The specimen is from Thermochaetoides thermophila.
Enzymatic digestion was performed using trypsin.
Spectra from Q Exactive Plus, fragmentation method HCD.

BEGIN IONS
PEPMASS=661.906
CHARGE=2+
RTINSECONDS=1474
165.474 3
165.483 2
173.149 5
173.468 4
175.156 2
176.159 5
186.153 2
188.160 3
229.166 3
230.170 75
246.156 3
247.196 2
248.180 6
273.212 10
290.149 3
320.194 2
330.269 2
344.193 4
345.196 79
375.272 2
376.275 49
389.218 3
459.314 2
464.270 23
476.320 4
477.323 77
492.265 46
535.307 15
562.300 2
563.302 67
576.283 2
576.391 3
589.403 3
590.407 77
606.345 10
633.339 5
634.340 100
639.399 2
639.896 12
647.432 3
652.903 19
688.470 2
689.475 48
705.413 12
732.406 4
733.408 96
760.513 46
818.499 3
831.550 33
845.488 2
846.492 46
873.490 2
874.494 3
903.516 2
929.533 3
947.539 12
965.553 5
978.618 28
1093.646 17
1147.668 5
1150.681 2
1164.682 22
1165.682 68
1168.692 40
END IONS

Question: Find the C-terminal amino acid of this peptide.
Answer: Lysine, i.e. K.

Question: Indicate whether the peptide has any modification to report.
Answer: Yes, the peptide has a TMT 6/10/11-plex tag on the N-terminus and a TMT 6/10/11-plex tag on K8.

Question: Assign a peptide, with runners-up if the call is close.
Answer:
1. (+229.16)-DFAAVITK(+229.16)	0.99

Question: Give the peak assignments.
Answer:
y(1)	376.28
y(2)	477.32
y(3)	590.41
y(4)	689.48
y(5)	760.51
y(6)	831.55
y(7)	978.62
b(1)	345.20
b(2)	492.27
b(3)	563.30
b(4)	634.34
b(5)	733.41
b(6)	846.49
b(7)	947.54
y(2)-H2O	459.31
b(7)-H2O	929.53
a(2)	464.27
a(3)	535.31
a(4)	606.35
a(5)	705.41
a(6)	818.50
prec-H2O++	652.90
internal FAA	290.15
internal FAAV	389.22
tag ion	230.17